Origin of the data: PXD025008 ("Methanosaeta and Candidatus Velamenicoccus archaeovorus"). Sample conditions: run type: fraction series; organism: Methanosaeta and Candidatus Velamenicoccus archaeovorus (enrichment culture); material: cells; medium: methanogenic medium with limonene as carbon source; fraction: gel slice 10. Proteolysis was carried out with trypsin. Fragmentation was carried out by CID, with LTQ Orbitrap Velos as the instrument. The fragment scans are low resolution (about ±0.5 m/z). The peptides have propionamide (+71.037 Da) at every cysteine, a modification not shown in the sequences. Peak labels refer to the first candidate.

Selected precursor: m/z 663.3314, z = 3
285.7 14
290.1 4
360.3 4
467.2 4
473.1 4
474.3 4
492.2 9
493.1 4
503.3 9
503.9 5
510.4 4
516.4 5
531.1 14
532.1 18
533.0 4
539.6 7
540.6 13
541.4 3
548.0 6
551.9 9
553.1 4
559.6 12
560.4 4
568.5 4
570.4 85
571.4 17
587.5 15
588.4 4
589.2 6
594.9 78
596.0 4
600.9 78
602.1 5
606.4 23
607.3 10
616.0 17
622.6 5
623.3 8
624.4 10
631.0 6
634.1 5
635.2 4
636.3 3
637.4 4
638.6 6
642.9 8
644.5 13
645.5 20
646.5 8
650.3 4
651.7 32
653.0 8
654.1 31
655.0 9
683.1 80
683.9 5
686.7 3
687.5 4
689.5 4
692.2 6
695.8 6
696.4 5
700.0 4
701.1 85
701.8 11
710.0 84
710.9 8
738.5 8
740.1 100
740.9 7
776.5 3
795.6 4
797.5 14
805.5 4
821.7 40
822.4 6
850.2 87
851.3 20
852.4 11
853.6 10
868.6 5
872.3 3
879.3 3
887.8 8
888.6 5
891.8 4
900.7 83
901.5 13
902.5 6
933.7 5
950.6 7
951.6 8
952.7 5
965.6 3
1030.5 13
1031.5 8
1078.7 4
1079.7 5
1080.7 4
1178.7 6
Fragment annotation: 740.1 is y_14++ or y_7, 850.2 is y_16++, 570.4 is y_5, 710.0 is b_14++, 900.7 is y_17++, 683.1 is y_6 or y_13++, 600.9 is y_17+++, 821.7 is y_15++, 571.4 is y_5 M+1, 587.5 is b_11-H2O++, 797.5 is y_8, 285.7 is y_5++, 503.3 is y_10++, 492.2 is b_9++ or b_5-H2O, 360.3 is y_3, 473.1 is y_4, 290.1 is b_3
Best hit: GMTGYNPYVHAGGIPLGQR - 0.99
Chemical formula: C88H134N26O25S | Calculated mass: 1986.9734 Da | Error: -0.5 ppm | Share of listed intensity explained: 48% | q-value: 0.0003 | Order not fixed by the main ion series: G1-M2, Y5-V9, H10-A11, G12-I14, G17-R19